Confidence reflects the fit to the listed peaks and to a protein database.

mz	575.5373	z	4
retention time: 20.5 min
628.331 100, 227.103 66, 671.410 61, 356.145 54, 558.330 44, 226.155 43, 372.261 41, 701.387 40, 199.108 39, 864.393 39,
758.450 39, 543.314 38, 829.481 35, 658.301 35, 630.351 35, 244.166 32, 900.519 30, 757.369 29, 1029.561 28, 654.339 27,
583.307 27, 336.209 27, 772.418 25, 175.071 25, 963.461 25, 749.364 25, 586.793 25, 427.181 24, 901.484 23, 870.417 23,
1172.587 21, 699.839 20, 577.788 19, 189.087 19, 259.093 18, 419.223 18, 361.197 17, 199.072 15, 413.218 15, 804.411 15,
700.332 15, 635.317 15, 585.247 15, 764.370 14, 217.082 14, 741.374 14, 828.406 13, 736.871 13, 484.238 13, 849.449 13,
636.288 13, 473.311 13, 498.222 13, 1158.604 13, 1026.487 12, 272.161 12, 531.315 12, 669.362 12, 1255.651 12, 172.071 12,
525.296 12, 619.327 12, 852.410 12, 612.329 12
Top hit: SSPKEEVASEPEEAASPTTPKK 99%
PTMs: none; Formula: C97H159N25O39; Calculated monoisotopic mass: 2298.1227 Da; Intensity explained: 42%; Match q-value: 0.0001; Protein: Nucleolar protein 56 (Nop56, Q9D6Z1); Organism: Mus musculus
Assignments:
y12^2+: 628.331
y6: 671.410
EPE internal: 356.145
y3: 372.261
y7: 758.450
y8: 829.481
b6: 658.301
y9: 900.519
b7: 757.369
y10: 1029.561
PKEEV internal: 583.307
y6^2+: 336.209
b2: 175.071
PEEA internal: 427.181
y12^3+: 419.223
b8: 828.406
PKEE internal: 484.238
y4: 473.311
PEEAA internal: 498.222
y11: 1158.604
b10-H2O: 1026.487
y12: 1255.651
y12-H2O^2+: 619.327

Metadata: Species sampled: Mus musculus. The sample: strain: B16F10; material: cells; genotype: stable expression of TurboID-MFN2; extract: streptavidin pull-down of biotinylated proteins. Digestion was done with trypsin. Tandem mass spectra were obtained on Q Exactive by means of HCD fragmentation.